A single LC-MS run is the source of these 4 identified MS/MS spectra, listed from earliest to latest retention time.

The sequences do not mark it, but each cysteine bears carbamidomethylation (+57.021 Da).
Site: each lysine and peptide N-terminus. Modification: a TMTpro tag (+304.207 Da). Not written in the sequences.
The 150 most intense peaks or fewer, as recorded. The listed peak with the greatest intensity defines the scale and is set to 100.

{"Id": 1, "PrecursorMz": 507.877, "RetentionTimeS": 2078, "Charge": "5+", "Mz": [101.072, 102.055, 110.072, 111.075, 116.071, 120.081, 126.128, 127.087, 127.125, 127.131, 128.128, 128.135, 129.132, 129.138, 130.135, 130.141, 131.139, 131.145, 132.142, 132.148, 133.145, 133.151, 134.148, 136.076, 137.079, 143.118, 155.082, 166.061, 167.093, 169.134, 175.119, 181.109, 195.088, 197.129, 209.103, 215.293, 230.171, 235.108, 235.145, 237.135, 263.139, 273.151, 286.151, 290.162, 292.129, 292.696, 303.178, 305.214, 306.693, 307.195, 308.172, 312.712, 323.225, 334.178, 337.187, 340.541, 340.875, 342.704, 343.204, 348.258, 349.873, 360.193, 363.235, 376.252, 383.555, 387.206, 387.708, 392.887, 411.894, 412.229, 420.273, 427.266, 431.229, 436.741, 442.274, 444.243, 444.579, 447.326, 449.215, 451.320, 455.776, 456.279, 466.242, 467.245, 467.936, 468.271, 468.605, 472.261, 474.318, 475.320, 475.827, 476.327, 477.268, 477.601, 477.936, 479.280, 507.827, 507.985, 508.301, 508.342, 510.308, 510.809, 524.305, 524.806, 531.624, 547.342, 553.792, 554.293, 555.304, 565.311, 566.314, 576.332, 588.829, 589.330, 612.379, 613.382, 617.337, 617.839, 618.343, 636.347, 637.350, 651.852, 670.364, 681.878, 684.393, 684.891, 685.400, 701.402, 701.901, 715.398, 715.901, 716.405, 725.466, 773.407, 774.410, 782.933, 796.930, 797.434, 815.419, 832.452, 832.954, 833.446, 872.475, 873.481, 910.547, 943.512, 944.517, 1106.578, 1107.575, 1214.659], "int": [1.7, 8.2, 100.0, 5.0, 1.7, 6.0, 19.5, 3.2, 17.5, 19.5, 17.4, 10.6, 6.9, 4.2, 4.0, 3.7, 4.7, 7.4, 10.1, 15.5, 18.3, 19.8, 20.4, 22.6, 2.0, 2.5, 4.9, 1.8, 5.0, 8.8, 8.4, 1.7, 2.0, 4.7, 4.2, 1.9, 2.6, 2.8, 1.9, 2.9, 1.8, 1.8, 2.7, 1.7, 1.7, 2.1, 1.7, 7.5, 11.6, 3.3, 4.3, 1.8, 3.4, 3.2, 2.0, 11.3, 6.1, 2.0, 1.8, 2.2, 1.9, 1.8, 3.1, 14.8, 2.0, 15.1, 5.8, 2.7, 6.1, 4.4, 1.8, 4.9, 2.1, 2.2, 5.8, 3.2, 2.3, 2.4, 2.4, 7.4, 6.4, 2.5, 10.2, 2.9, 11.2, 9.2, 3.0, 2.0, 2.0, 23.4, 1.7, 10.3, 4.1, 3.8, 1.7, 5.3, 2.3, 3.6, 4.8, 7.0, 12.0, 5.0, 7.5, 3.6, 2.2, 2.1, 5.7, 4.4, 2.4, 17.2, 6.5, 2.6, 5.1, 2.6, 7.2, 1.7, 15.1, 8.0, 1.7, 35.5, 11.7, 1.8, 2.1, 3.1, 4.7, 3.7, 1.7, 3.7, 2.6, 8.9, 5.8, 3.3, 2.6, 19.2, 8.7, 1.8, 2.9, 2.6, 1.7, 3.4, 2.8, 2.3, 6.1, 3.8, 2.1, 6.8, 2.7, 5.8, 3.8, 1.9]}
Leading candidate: AVHLQGHEGPVYAVHAVYQR, probability 99%
Mods: only the fixed ones; Backbone bonds with an ion: 19 of 19; Order taken from the database: none
Peak assignments:
101.072: immonium Q
102.055: immonium E
110.072: immonium H
111.075: immonium H iso1
126.128: reporter ion
127.087: int. GP-CO
127.125: reporter ion
127.131: reporter ion
128.128: reporter ion
128.135: reporter ion
129.132: reporter ion
129.138: reporter ion
130.135: reporter ion
130.141: reporter ion
131.139: reporter ion
131.145: reporter ion
132.142: reporter ion
132.148: reporter ion
133.145: reporter ion
133.151: reporter ion
134.148: reporter ion
136.076: immonium Y
137.079: immonium Y iso1
155.082: int. GP
167.093: int. GH-CO
169.134: int. PV-CO
175.119: y1
181.109: int. HA-CO
195.088: int. GH
197.129: int. PV
209.103: int. HA
235.108: int. YA
235.145: int. VY-CO
237.135: int. VH
263.139: int. VY
286.151: y2-NH3
292.129: int. YQ
303.178: y2
305.214: intact tag
306.693: b3++
307.195: b3++ iso1
308.172: int. AVH
334.178: int. VYA
348.258: a1
349.873: b7+++
360.193: int. PVY
363.235: b4++
376.252: b1
387.206: y6++
387.708: y6++ iso1
392.887: b8+++
411.894: b9+++
412.229: b9+++ iso1
427.266: b5++
431.229: int. PVYA
436.741: y7++
444.243: b10+++
444.579: b10+++ iso1
447.326: a2
449.215: y3-NH3
455.776: b6++
456.279: b6++ iso1
466.242: y3
467.245: y3 iso1
472.261: y8++
475.320: b2
476.327: b2 iso1
477.268: b11+++
477.601: b11+++ iso1
477.936: b11+++ iso2
524.305: b7++
524.806: b7++ iso1
531.624: b12+++
553.792: y9++
554.293: y9++ iso1
555.304: b13+++
565.311: y4
566.314: y4 iso1
588.829: b8++
589.330: b8++ iso1
612.379: b3
613.382: b3 iso1
617.337: b9++
617.839: b9++ iso1
618.343: b9++ iso2
636.347: y5
637.350: y5 iso1
651.852: y11++
715.398: b11++
715.901: b11++ iso1
716.405: b11++ iso2
725.466: b4
773.407: y6
774.410: y6 iso1
796.930: b12++
797.434: b12++ iso1
832.452: b13++
832.954: b13++ iso1
872.475: y7
873.481: y7 iso1
910.547: b6
943.512: y8
944.517: y8 iso1
1106.578: y9
1107.575: y9 iso1

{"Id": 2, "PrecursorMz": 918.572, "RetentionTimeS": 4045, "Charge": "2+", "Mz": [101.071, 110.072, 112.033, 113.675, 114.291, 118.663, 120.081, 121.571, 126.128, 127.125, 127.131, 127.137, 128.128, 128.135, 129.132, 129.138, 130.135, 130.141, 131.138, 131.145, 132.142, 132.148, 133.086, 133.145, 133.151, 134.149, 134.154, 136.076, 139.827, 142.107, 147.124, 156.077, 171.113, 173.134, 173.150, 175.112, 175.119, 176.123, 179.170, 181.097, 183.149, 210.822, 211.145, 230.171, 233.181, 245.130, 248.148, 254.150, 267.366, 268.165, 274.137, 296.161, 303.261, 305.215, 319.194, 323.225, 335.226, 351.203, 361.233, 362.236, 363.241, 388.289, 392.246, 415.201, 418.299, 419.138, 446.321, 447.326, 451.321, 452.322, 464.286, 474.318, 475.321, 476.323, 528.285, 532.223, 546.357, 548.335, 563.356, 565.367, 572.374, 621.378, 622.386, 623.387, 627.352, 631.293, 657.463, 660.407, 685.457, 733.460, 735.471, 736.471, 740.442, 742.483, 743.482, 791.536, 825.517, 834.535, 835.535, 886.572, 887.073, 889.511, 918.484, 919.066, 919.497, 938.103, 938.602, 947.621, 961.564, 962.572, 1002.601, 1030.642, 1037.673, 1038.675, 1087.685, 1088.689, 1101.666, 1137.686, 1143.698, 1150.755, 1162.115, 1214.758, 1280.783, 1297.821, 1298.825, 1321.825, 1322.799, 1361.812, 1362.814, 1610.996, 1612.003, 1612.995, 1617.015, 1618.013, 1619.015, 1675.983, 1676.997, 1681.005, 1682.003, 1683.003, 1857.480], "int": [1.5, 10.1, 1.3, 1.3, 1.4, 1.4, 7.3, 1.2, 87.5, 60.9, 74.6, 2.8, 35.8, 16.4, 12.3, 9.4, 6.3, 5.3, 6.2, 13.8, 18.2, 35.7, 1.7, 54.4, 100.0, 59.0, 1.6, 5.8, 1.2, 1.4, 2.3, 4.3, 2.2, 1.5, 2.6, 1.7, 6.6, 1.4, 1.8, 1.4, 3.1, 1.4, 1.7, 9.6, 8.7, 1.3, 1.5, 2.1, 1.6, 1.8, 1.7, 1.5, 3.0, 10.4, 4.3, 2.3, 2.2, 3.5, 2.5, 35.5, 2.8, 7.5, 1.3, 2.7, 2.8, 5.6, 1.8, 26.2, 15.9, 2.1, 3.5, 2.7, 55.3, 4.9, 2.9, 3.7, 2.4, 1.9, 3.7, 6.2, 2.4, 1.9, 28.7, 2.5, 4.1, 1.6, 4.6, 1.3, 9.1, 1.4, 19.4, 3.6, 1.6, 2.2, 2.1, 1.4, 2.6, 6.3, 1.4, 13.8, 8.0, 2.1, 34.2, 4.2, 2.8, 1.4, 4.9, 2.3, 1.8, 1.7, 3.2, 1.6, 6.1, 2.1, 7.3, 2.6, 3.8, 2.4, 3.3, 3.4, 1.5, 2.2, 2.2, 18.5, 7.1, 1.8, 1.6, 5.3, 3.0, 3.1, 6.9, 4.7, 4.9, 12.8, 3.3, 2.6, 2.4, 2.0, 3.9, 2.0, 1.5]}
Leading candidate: GIPIGM(ox)LVLGNK, probability 99%
Mods: oxidation on M6; Backbone bonds with an ion: 11 of 11; Order taken from the database: none
Peak assignments:
126.128: reporter ion
127.125: reporter ion
127.131: reporter ion
127.137: reporter ion
128.128: reporter ion
128.135: reporter ion
129.132: reporter ion
129.138: reporter ion
130.135: reporter ion
130.141: reporter ion
131.138: reporter ion
131.145: reporter ion
132.142: reporter ion
132.148: reporter ion
133.145: reporter ion
133.151: reporter ion
134.149: reporter ion
134.154: reporter ion
171.113: int. IG
183.149: int. IP-CO
211.145: int. IP
268.165: int. PIG
305.215: intact tag
362.236: b1
363.241: b1 iso1
415.201: int. PIGM(ox)
447.326: a2
451.321: y1
452.322: y1 iso1
474.318: y6++
475.321: b2
476.323: b2 iso1
528.285: int. PIGM(ox)L
548.335: y2-NH3
565.367: y2
572.374: b3
622.386: y3
623.387: y3 iso1
627.352: int. PIGM(ox)LV
657.463: a4
685.457: b4
735.471: y4
736.471: y4 iso1
742.483: b5
743.482: b5 iso1
825.517: b6-CH4SO
834.535: y5
835.535: y5 iso1
886.572: parent-CH4SO++
887.073: parent-CH4SO++ iso1
889.511: b6
938.602: b7-CH4SO
947.621: y6
1002.601: b7
1037.673: b8-CH4SO
1038.675: b8-CH4SO iso1
1087.685: y8-CH4SO
1088.689: y8-CH4SO iso1
1101.666: b8
1150.755: b9-CH4SO
1214.758: b9
1297.821: y10-CH4SO
1298.825: y10-CH4SO iso1
1321.825: b11-CH4SO
1361.812: y10
1362.814: y10 iso1

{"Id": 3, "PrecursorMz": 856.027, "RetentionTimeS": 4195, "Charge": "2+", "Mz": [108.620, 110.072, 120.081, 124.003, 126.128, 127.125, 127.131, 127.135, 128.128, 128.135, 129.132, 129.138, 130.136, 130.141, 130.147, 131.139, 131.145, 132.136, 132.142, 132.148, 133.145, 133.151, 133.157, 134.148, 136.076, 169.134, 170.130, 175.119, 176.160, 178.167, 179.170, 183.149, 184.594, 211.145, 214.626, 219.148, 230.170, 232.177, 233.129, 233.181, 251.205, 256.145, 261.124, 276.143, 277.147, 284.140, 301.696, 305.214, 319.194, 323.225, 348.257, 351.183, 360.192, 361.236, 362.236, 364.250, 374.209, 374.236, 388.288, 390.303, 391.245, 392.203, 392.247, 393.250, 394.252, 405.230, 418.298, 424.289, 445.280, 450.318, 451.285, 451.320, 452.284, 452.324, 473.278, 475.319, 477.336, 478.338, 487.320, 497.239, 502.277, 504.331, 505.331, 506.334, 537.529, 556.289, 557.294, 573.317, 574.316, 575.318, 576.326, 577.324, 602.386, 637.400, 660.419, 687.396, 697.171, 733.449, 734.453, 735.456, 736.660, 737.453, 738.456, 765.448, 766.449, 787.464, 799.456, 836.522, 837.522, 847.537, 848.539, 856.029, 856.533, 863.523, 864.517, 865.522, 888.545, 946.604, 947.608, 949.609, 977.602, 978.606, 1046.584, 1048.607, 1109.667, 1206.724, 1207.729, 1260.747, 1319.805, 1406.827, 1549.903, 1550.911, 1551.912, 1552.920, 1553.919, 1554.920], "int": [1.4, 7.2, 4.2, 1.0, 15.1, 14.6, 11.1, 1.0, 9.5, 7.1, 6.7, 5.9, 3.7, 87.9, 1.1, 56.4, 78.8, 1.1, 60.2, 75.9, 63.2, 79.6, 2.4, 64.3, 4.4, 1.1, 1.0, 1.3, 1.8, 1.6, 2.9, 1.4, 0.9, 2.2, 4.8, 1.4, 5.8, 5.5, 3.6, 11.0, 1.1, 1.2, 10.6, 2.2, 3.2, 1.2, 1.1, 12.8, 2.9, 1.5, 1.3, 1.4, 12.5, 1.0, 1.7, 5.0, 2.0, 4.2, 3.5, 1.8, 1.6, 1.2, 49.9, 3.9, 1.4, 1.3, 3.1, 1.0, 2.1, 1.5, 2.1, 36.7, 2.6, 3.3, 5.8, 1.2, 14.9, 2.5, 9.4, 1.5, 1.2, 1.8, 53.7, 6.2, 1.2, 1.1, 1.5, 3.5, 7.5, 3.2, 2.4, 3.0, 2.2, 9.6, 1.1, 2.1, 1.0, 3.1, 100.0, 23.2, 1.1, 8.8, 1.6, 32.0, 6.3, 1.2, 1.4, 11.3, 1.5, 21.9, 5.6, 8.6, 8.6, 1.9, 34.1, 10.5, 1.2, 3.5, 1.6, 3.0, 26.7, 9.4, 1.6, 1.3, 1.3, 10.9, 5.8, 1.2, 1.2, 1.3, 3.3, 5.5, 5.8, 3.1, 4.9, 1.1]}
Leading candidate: SLPYVLPWK, probability 99%
Mods: only the fixed ones; Backbone bonds with an ion: 8 of 8; Order taken from the database: none
Peak assignments:
126.128: reporter ion
127.125: reporter ion
127.131: reporter ion
127.135: reporter ion
128.128: reporter ion
128.135: reporter ion
129.132: reporter ion
129.138: reporter ion
130.136: reporter ion
130.141: reporter ion
130.147: reporter ion
131.139: reporter ion
131.145: reporter ion
132.136: reporter ion
132.142: reporter ion
132.148: reporter ion
133.145: reporter ion
133.151: reporter ion
133.157: reporter ion
134.148: reporter ion
136.076: immonium Y
183.149: int. LP-CO
211.145: int. LP
233.129: int. PY-CO
256.145: int. PW-CO
261.124: int. PY
284.140: int. PW
305.214: intact tag
360.192: int. PYV
364.250: a1
374.209: int. LPY
392.247: b1
393.250: b1 iso1
394.252: b1 iso2
451.320: y1
452.324: y1 iso1
473.278: int. LPYV
477.336: a2
478.338: a2 iso1
487.320: b2-H2O
505.331: b2
506.334: b2 iso1
602.386: b3
637.400: y2
734.453: y3
735.456: y3 iso1
737.453: a4
738.456: a4 iso1
765.448: b4
766.449: b4 iso1
836.522: a5
837.522: a5 iso1
847.537: y4
848.539: y4 iso1
856.029: parent++
856.533: parent++ iso1
864.517: b5
865.522: b5 iso1
946.604: y5
947.608: y5 iso1
949.609: a6
977.602: b6
978.606: b6 iso1
1109.667: y6
1206.724: y7
1207.729: y7 iso1
1319.805: y8

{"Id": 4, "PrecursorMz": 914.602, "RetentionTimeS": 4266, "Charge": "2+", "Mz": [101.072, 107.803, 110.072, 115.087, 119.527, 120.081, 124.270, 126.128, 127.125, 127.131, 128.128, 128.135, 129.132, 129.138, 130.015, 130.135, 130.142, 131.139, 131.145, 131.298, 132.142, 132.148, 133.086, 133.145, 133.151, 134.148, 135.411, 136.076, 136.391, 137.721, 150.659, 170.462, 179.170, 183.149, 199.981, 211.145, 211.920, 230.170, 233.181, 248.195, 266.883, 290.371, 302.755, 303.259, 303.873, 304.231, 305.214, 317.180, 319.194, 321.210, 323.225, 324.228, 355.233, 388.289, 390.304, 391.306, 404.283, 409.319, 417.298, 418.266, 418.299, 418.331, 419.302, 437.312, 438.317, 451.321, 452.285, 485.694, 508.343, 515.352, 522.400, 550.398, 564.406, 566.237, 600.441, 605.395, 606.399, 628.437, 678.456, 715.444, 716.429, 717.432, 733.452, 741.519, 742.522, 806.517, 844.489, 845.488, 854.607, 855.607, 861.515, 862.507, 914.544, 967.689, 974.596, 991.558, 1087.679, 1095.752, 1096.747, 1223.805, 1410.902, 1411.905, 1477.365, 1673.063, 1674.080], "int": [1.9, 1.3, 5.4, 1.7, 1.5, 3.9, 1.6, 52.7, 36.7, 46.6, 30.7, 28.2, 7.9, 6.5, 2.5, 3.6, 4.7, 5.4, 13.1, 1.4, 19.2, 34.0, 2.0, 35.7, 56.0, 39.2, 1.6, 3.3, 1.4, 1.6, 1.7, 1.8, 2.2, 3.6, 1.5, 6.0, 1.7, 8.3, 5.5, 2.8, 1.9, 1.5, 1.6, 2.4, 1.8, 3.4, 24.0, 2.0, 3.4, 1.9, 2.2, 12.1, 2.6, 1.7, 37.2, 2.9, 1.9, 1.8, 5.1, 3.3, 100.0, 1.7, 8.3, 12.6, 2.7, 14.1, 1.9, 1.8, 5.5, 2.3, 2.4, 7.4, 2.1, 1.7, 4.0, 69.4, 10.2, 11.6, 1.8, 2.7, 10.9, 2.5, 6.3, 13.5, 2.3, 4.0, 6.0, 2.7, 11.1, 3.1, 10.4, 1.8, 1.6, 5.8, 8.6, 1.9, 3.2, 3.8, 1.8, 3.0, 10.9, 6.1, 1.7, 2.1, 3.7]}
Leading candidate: IPILLIQQPGK, probability 99%
Mods: only the fixed ones; Backbone bonds with an ion: 10 of 10; Order taken from the database: none
Peak assignments:
101.072: immonium Q
126.128: reporter ion
127.125: reporter ion
127.131: reporter ion
128.128: reporter ion
128.135: reporter ion
129.132: reporter ion
129.138: reporter ion
130.135: reporter ion
130.142: reporter ion
131.139: reporter ion
131.145: reporter ion
132.142: reporter ion
132.148: reporter ion
133.145: reporter ion
133.151: reporter ion
134.148: reporter ion
183.149: int. PI-CO
211.145: int. PI
305.214: intact tag
324.228: int. PIL
355.233: int. LIQ
390.304: a1
391.306: a1 iso1
418.299: b1
419.302: b1 iso1
437.312: int. PILL
438.317: int. PILL iso1
451.321: y1
508.343: y2
515.352: b2
550.398: int. PILLI
600.441: a3
605.395: y3
606.399: y3 iso1
628.437: b3
678.456: int. PILLIQ
715.444: y4-H2O
716.429: y4-NH3
717.432: y4-NH3 iso1
733.452: y4
741.519: b4
742.522: b4 iso1
844.489: y5-NH3
845.488: y5-NH3 iso1
854.607: b5
855.607: b5 iso1
861.515: y5
967.689: b6
974.596: y6
1087.679: y7
1095.752: b7
1096.747: b7 iso1
1223.805: b8
1410.902: y10
1411.905: y10 iso1

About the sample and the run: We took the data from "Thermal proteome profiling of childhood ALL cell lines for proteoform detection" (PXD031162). Source organism: Homo sapiens. Digestion of the proteins employed trypsin. Setup: Q Exactive HF, HCD.